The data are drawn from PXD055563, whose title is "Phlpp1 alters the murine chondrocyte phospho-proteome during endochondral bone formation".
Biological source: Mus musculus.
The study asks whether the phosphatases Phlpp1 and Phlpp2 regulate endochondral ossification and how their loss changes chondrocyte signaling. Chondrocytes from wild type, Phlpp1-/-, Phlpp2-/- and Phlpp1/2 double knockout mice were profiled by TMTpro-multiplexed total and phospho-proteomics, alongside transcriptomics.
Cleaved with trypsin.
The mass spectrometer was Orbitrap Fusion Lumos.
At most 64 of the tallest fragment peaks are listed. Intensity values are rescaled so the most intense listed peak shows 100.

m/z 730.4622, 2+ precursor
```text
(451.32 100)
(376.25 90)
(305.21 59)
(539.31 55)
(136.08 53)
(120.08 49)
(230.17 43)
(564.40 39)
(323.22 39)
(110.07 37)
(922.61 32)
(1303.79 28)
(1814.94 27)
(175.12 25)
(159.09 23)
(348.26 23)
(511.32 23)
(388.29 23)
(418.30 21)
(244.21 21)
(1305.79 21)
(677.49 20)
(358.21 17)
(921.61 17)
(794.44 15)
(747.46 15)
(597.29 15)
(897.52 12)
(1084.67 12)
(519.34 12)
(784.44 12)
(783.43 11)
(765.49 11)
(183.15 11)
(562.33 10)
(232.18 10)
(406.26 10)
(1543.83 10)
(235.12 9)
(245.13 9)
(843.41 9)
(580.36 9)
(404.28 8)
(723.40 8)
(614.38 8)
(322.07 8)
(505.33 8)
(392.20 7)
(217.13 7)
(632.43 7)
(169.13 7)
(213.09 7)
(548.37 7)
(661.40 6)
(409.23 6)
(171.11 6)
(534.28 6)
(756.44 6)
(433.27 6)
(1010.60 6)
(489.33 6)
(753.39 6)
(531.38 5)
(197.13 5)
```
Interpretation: (tmtpro)-AYPFLLK(tmtpro) (good)
Modifications: a TMTpro tag on the N-terminus and a TMTpro tag on K7 | Molecular formula: C60[13C]14H116N10[15N]4O15 | Bond coverage: 5 of 6 | Residues whose order the peaks leave open: P3-F4
Fragment matches: 451.32 (y1), 564.40 (y2), 677.49 (y3), 921.61 (y5), 1084.67 (y6), 376.25 (b1), 539.31 (b2), 783.43 (b4), 348.26 (a1), 511.32 (a2), 358.21 (internal-PFL), 120.08 (Imm-F), 136.08 (Imm-Y), 305.21 (whole tag)